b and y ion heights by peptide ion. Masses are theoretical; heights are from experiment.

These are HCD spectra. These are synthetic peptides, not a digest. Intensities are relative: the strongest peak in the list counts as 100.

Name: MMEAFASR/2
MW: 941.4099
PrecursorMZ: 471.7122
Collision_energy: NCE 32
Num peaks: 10
175.119 21 y1
240.632 2 y4²⁺
262.151 5 y2
263.088 17 b2
333.188 12 y3
392.131 6 b3
480.257 22 y4
551.294 49 y5
680.336 100 y6
811.377 40 y7

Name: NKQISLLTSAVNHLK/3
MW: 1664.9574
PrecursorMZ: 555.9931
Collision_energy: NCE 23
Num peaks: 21
147.113 89 y1
243.145 13 b2
260.197 51 y2
341.206 13 y6²⁺
384.722 28 y7²⁺
399.248 20 b7²⁺
435.246 79 y8²⁺
449.771 46 b8²⁺
484.288 40 b4
491.788 24 y9²⁺
511.299 35 y4
548.330 53 y10²⁺
571.320 23 b5
610.367 54 y5
648.388 19 y12²⁺
681.404 50 y6
684.404 100 b6
712.417 34 y13²⁺
768.436 68 y7
797.488 31 b7
869.484 71 y8

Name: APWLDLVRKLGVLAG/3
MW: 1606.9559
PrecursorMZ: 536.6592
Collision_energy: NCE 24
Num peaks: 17
147.076 6 y2
169.097 18 b2
260.160 2 y3
355.176 6 b3
456.803 1 y9²⁺
468.261 2 b4
476.274 1 b8²⁺
570.859 11 y11²⁺
583.287 2 b5
596.864 1 b10²⁺
625.374 1 b11²⁺
627.401 28 y12²⁺
674.909 5 b12²⁺
720.440 100 y13²⁺
731.451 7 b13²⁺
766.969 1 b14²⁺
768.967 20 y14²⁺

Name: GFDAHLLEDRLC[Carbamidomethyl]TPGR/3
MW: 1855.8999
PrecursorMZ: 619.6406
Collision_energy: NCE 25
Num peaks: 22
175.119 3 y1
205.097 12 b2
320.124 27 b3
391.161 12 b4
430.232 27 y7²⁺
430.241 27 y4
487.745 55 y8²⁺
528.220 29 b5
552.267 35 y9²⁺
590.271 3 y5
608.809 90 y10²⁺
634.325 7 b11²⁺
641.304 27 b6
665.351 100 y11²⁺
733.880 89 y12²⁺
754.388 18 b7
764.864 3 b13²⁺
769.399 28 y13²⁺
826.912 72 y14²⁺
841.901 3 b15²⁺
883.431 21 b8
998.458 6 b9